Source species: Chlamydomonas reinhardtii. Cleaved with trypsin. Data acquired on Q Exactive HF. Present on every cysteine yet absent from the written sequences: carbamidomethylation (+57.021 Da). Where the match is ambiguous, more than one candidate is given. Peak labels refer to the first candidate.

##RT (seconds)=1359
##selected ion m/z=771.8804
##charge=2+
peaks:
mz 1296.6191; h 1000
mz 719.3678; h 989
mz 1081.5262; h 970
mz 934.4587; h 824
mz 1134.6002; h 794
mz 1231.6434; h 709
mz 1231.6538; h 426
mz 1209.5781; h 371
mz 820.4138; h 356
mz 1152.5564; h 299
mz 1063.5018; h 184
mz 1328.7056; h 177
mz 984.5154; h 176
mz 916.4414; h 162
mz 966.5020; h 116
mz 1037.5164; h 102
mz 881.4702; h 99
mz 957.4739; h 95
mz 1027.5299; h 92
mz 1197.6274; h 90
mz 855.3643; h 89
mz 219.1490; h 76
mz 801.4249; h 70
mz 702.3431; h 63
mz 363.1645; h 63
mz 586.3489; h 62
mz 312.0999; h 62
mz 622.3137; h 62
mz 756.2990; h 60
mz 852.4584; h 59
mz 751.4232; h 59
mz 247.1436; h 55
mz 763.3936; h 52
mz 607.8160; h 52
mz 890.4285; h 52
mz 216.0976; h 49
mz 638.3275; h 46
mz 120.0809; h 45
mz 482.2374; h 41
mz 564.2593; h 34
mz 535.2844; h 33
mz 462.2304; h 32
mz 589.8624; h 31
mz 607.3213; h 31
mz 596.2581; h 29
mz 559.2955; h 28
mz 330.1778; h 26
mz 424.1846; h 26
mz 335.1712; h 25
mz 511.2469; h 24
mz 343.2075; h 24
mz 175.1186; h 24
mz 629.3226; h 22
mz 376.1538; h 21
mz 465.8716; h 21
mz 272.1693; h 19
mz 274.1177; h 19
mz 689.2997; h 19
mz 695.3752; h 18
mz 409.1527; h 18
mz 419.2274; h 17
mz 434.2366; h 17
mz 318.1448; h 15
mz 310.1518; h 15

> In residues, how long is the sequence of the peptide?
It has 15 residues.

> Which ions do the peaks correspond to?
- 175.1186: y(1) +R
- 535.2844: y(5)
- 622.3137: y(6) +S
- 719.3678: y(7) +P
- 820.4138: y(8) +T
- 934.4587: y(9) +N
- 1081.5262: y(10) +F
- 1152.5564: y(11) +A
- 1209.5781: y(12) +G
- 1296.6191: y(13) +S
- 247.1436: b(2) +VF
- 462.2304: b(5) +SGA
- 330.1778: y(3)-NH3
- 702.3431: y(7)-NH3
- 916.4414: y(9)-H2O
- 219.1490: a(2)
- 434.2366: a(5)
- 216.0976: NT internal
- 363.1645: FNT internal
- 120.0809: Imm-F

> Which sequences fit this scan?
VFSGAFNTPSSTTAR
Probability: 99%
Other contenders: nothing close

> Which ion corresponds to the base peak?
The m/z 1296.6191 peak is y(13), meaning the last 13 residues (SGAFNTPSSTTAR), charge 1+.

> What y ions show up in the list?
y1, y5, y6, y7, y8, y9, y10, y11, y12 and y13.